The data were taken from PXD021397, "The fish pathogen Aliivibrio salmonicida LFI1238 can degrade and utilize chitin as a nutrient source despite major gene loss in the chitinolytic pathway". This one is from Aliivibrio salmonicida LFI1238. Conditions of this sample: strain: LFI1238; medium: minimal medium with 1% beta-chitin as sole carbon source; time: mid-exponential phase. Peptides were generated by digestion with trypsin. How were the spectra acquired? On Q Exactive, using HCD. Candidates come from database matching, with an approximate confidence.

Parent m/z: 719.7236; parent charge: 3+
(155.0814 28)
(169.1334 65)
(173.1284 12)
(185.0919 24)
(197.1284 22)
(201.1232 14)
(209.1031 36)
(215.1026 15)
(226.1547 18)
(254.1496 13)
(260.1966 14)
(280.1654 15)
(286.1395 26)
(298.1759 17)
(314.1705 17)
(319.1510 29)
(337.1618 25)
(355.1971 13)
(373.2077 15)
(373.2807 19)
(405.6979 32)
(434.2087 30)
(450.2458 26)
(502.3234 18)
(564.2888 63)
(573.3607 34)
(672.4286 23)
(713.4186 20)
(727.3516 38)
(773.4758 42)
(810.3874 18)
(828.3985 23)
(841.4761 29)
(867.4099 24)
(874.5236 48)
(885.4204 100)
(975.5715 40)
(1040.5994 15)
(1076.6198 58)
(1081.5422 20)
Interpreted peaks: y2 at 260.1966 | y3 at 373.2807 | y4 at 502.3234 | y5 at 573.3607 | y6 at 672.4286 | y7 at 773.4758 | y8 at 874.5236 | y9 at 975.5715 | y10 at 1076.6198 | b2 at 209.1031 | b3 at 337.1618 | b4 at 450.2458 | b5 at 564.2888 | b6 at 727.3516 | b7 at 828.3985 | b8 at 885.4204 | b10 at 1081.5422 | b3-18 at 319.1510 | b7-18 at 810.3874 | b7-18^2 at 405.6979 | b8-18 at 867.4099 | b8-18^2 at 434.2087 | internal GP at 155.0814 | internal PV-28 at 169.1334 | internal VT-28 at 173.1284 | internal PV at 197.1284 | internal VT at 201.1232 | internal GPV at 254.1496 | internal PVT-18 at 280.1654 | internal PVT at 298.1759 | internal AEL at 314.1705 | internal TGPV at 355.1971 | internal TTVA at 373.2077
Match: HAQLNYTGPVTTTTVAELLK
ID confidence: firm
Chemical formula: C96H157N25O31
Mass error: +0.6 ppm
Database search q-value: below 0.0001
Taxon: Aliivibrio salmonicida
Measured neutral mass: 2156.149 Da
Order taken from the database: H1-A2, P9-V10, L19-K20